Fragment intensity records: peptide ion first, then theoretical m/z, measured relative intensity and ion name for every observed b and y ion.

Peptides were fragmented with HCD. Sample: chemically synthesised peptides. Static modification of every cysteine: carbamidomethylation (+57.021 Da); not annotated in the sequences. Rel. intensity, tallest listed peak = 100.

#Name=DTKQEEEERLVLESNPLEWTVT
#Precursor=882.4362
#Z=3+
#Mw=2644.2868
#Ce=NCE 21
Peak m/z,I(rel),Annotation
120.0655,8,y1
219.1339,25,y2
320.1816,14,y3
506.2609,19,y4
679.3333,17,b11²⁺
735.8754,13,b12²⁺
800.3967,30,b13²⁺
845.4404,8,y7
900.9341,56,b15²⁺
949.4605,9,b16²⁺
1006.0026,41,b17²⁺
1070.5238,100,b18²⁺
1163.5635,42,b19²⁺
1214.0874,30,b20²⁺
1215.1134,9,y20²⁺

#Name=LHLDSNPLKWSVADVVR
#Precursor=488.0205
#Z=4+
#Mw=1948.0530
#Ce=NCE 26
Peak m/z,I(rel),Annotation
175.1190,6,y1
187.1315,2,y3²⁺
244.6450,1,y4²⁺
251.1503,12,b2
274.1874,18,y2
280.1635,6,y5²⁺
340.6718,1,b6²⁺
364.2343,4,b3
373.2558,27,y3
389.1981,2,b7²⁺
423.9153,7,y11³⁺
479.2613,5,b4
487.9331,3,b13³⁺
488.2827,100,y4
490.9403,1,y13³⁺
530.3009,4,y9²⁺
559.3198,57,y5
566.2933,7,b5
586.8430,2,y10²⁺
602.8273,4,b10²⁺
635.3693,9,y11²⁺
646.3433,25,b11²⁺
658.3882,3,y6
680.3362,15,b6
692.3908,1,y12²⁺
695.8775,6,b12²⁺
731.3961,1,b13²⁺
735.9068,4,y13²⁺
745.4203,2,y7
777.3890,1,b7
788.9095,4,b14²⁺
890.4730,10,b8
931.4996,3,y8
1018.5680,3,b9
1059.5946,1,y9

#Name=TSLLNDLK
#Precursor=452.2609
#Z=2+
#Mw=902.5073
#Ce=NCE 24
Peak m/z,I(rel),Annotation
147.1128,11,y1
189.0870,59,b2
260.1969,20,y2
302.1711,13,b3
358.2211,20,y6²⁺
375.2238,3,y3
401.7371,5,y7²⁺
415.2551,4,b4
489.2667,32,y4
602.3508,74,y5
644.3250,7,b6
715.4349,100,y6
802.4669,29,y7

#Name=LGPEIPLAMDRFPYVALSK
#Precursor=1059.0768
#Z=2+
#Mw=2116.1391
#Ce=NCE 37
Peak m/z,I(rel),Annotation
147.1128,25,y1
234.1448,35,y2
268.1656,24,b3
347.2289,16,y3
397.2082,70,b4
418.2660,20,y4
510.2922,8,b5
777.4505,9,y7
804.4343,8,y14²⁺
924.5189,6,y8
1080.6200,25,y9
1326.6875,10,y11
1397.7246,8,y12
1510.8086,5,y13
1607.8615,100,y14

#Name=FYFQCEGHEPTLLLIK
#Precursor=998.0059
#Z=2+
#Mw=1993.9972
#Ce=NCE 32
Peak m/z,I(rel),Annotation
147.1128,65,y1
260.1969,73,y2
311.1390,100,b2
373.2809,41,y3
458.2074,17,b3
486.3650,25,y4
586.2660,18,b4
599.4490,6,y5
599.7347,5,b9²⁺
698.7850,37,b11²⁺
705.3765,6,y12²⁺
755.3270,18,b12²⁺
797.5495,68,y7
811.8690,9,b13²⁺
842.9400,28,y14²⁺
924.4717,4,y15²⁺
926.5921,21,y8
1063.6510,15,y9
1069.4197,29,b8
1120.6725,32,y10
1198.4623,57,b9
1249.7151,18,y11
1295.5150,6,b10
1396.5626,12,b11
1409.7457,31,y12
1509.6467,24,b12
1537.8043,4,y13
1622.7308,26,b13
1684.8727,7,y14
1735.8148,16,b14

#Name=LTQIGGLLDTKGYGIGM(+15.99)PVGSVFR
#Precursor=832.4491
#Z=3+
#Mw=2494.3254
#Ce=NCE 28
Peak m/z,I(rel),Annotation
175.1190,8,y1
215.1390,15,b2
343.1976,53,b3
381.2189,14,y7²⁺
454.7366,5,y8²⁺
456.2816,12,b4
513.3031,5,b5
565.3093,19,y5
570.3246,4,b6
599.3455,4,b12²⁺
664.3777,4,y6
678.3425,4,y13²⁺
709.3879,4,b14²⁺
742.3900,9,y14²⁺
761.4304,70,y7
792.9138,18,y15²⁺
850.4272,16,y16²⁺
906.9693,22,y17²⁺
908.4658,8,y8
963.5113,7,y18²⁺
965.4873,24,y9
992.0220,24,y19²⁺
1020.5328,100,y20²⁺
1077.0748,42,y21²⁺
1078.5714,13,y10
1135.5929,9,y11
1141.1041,29,y22²⁺
1355.6776,8,y13

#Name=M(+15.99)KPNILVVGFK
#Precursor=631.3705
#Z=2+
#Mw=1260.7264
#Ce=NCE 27
Peak m/z,I(rel),Annotation
147.1128,4,y1
276.1376,41,b2
294.1812,2,y2
351.2027,8,y3
373.1904,1,b3
406.7386,1,b7²⁺
450.2711,8,y4
456.2728,1,b8²⁺
484.7835,1,b9²⁺
487.2333,1,b4
493.8053,8,y9²⁺
549.3395,5,y5
557.8528,3,y10²⁺
600.3174,2,b5
662.4236,6,y6
713.4014,2,b6
775.5076,2,y7
812.4698,3,b7
889.5505,3,y8
911.5383,3,b8
968.5598,3,b9
986.6033,100,y9
1114.6982,1,y10
1115.6282,2,b10

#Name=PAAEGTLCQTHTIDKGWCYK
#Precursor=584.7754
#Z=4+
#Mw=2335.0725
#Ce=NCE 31
Peak m/z,I(rel),Annotation
147.1128,18,y1
169.0972,100,b2
240.1343,47,b3
310.1761,17,y2
328.6467,3,y4²⁺
357.1574,6,y5²⁺
369.1768,33,b4
421.2049,19,y6²⁺
426.1983,12,b5
436.5449,6,y10³⁺
470.2068,31,y3
478.7184,11,y7²⁺
512.9136,2,y12³⁺
527.2460,43,b6
535.2604,5,y8²⁺
566.2572,23,y13³⁺
585.7842,72,y9²⁺
603.9519,17,y14³⁺
634.2904,7,b12²⁺
637.6345,7,y15³⁺
640.3301,17,b7
654.3137,41,y10²⁺
656.2861,14,y4
656.6416,32,y16³⁺
676.3085,6,b18³⁺
690.8325,4,b13²⁺
699.6558,15,y17³⁺
704.8375,44,y11²⁺
713.3076,51,y5
723.3348,28,y18³⁺
747.0139,10,y19³⁺
748.3459,13,b14²⁺
768.8668,29,y12²⁺
800.3607,4,b8
841.4025,25,y6
848.8821,92,y13²⁺
905.4242,30,y14²⁺
955.9480,12,y15²⁺
956.4294,26,y7
984.4587,55,y16²⁺
1048.9801,14,y17²⁺
1069.5135,7,y8
1170.5612,9,y9
1307.6201,5,y10
1408.6678,3,y11

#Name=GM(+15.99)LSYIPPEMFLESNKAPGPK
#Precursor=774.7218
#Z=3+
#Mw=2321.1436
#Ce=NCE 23
Peak m/z,I(rel),Annotation
147.1128,2,y1
205.0641,15,b2
301.1870,1,y3
318.1482,5,b3
398.2398,5,y4
405.1802,4,b4
469.2769,2,y5
568.2436,3,b5
681.3276,5,b6
772.8925,3,y14²⁺
821.4189,100,y15²⁺
877.9609,18,y16²⁺
927.4894,2,y9
959.4926,13,y17²⁺
1003.0086,16,y18²⁺
1011.4892,15,b18²⁺
1059.5507,12,y19²⁺